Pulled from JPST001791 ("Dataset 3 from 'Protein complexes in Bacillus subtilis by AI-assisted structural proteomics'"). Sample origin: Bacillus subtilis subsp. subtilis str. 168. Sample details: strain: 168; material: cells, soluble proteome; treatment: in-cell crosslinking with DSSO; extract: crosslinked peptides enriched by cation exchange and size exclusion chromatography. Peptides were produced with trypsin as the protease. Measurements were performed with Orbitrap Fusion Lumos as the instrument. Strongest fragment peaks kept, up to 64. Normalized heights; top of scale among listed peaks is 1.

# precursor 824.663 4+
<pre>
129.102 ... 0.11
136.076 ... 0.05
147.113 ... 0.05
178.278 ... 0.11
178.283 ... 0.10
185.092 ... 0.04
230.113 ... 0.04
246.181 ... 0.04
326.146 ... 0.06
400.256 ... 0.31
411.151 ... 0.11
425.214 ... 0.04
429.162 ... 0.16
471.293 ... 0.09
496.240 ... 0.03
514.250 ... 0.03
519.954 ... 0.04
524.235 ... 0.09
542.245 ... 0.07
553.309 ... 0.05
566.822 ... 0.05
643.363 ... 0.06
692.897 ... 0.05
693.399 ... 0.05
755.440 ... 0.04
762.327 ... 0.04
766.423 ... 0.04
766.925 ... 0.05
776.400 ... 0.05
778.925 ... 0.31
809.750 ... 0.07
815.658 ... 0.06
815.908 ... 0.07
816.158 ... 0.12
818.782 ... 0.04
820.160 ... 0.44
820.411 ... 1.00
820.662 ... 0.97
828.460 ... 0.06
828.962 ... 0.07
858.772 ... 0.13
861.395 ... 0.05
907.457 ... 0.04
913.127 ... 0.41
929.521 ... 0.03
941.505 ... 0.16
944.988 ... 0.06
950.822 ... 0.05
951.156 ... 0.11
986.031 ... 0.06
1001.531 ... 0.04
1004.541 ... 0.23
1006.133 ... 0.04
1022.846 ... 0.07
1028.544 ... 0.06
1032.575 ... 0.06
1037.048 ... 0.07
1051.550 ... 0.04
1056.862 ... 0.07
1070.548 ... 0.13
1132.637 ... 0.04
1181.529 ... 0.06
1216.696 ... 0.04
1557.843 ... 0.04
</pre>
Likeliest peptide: QTDTIYFTSHMDTVVPGNGVKPVVENGYVK (90%)
Modified residues: none | Chemical formula: C147H227N37O47S | Protein's organism: Bacillus subtilis | Neutral mass: 3294.623 Da | Order not fixed by the main ion series: Q1-T2, D3-T4, T8-H10, D12-V14, P16-V20, P22-Y28
Explained peaks:
m/z 147.113: y(1)
m/z 246.181: y(2)
m/z 1004.541: y(9)
m/z 1132.637: y(10)
m/z 566.822: y(10) 2+
m/z 778.925: y(15) 2+
m/z 828.460: y(16) 2+
m/z 986.031: y(19) 2+
m/z 1051.550: y(20) 2+
m/z 809.750: y(23) 3+
m/z 858.772: y(24) 3+
m/z 913.127: y(25) 3+
m/z 950.822: y(26) 3+
m/z 1022.846: y(28) 3+
m/z 230.113: b(2)
m/z 129.102: y(1)-H2O
m/z 429.162: b(4)-NH3
m/z 542.245: b(5)-NH3
m/z 762.327: b(13)-H2O 2+
m/z 861.395: b(15)-H2O 2+
m/z 820.160: precursor-H2O 4+
m/z 820.411: precursor-NH3 4+
m/z 326.146: internal TSH
m/z 425.214: internal PGNGV
m/z 553.309: internal PGNGVK
m/z 136.076: immonium Y
m/z 820.662: precursor-NH3 4+ isotope
m/z 828.962: y(16) 2+ isotope
m/z 951.156: y(26) 3+ isotope